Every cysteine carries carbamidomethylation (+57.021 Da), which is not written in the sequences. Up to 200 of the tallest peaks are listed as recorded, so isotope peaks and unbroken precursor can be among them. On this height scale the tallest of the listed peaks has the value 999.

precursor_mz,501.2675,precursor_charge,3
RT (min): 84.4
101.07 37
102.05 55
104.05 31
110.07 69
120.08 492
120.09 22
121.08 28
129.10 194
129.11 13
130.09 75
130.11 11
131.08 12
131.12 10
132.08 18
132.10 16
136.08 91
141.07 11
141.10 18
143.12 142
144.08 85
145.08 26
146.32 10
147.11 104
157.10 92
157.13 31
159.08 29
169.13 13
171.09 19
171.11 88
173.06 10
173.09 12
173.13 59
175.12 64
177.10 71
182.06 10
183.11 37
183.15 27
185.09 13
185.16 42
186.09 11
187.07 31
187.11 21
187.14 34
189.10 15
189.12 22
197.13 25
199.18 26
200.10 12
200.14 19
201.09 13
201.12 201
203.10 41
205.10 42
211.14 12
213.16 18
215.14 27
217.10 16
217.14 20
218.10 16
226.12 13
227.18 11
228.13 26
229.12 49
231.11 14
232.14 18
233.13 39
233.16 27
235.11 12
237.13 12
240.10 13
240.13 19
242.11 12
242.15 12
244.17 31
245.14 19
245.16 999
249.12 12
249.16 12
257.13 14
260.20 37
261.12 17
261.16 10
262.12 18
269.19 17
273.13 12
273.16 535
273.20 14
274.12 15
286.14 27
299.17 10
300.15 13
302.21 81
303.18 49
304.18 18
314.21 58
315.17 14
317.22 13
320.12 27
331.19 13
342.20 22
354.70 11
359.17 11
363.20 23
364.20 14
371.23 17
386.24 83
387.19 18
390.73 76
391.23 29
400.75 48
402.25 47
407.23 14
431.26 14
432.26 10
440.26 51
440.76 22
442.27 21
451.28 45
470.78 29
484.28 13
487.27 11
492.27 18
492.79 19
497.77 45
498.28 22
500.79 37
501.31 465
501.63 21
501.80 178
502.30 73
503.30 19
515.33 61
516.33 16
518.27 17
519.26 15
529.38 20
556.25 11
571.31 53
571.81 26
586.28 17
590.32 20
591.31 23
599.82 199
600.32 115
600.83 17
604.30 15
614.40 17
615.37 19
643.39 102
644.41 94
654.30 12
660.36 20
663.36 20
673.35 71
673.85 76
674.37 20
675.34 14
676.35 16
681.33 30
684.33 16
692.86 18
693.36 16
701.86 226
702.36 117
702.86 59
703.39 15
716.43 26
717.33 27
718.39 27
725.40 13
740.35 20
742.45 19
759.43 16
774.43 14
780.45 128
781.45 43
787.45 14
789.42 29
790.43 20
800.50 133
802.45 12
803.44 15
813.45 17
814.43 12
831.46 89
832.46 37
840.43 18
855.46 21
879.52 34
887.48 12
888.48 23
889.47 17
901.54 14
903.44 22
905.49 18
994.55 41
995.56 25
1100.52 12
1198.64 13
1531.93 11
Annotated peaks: y1 +R (175.12) | y2 +G (232.14) | y3 +A (303.18) | y4 +V (402.25) | y5 +L (515.33) | y6 +Q (643.39) | y7 +H (780.45) | y7++ (390.73) | y8 +V (879.52) | y8++ (440.26) | y9 +D (994.55) | y9++ (497.77) | y10++ +F (571.31) | y11 +G (1198.64) | y11++ (599.82) | y12++ +F (673.35) | y13++ +G (701.86) | b2 +VG (157.10) | y13-H2O++ (692.86) | b11-H2O++ (591.31) | a2 (129.10) | int(VAG) (228.13) | int(GFD) (320.12) | immonium Q (101.07) | immonium H (110.07) | immonium F (120.08) | immonium R (129.11) | immonium F M+1 (121.08) | a2 M+1 (130.11) | y3 M+1 (304.18) | y7++ M+1 (391.23) | y8++ M+1 (440.76) | y5 M+1 (516.33) | y10++ M+1 (571.81) | y11++ M+1 (600.32) | y11++ M+2 (600.83) | y12++ M+1 (673.85) | y13-H2O++ M+1 (693.36) | y13++ M+1 (702.36) | y13++ M+2 (702.86) | y7 M+1 (781.45) | y9 M+1 (995.56)
Proposed peptides: {"VGFGFDVHQLVAGR": "99%"}
PTMs: none | Chemical formula: C69H104N20O18 | Theoretical neutral mass: 1500.7837 Da | Precursor error: -2.0 ppm | Intensity explained: 31% | Cleavages seen: 13 of 13 | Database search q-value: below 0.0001 | Protein: 2-C-methyl-D-erythritol 2,4-cyclodiphosphate synthase (ispF, A0A415MYB0) | Taxon: Bacteroides intestinalis | Residues the ladder does not order: none

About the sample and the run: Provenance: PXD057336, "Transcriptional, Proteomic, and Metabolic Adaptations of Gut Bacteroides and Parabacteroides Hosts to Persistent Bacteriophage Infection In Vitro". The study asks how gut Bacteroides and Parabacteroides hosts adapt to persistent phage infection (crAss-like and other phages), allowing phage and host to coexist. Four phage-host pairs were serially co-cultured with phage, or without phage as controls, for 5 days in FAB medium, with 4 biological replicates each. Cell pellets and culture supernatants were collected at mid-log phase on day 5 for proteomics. The protease used was trypsin. Data were collected with HCD fragmentation on Orbitrap Exploris 480.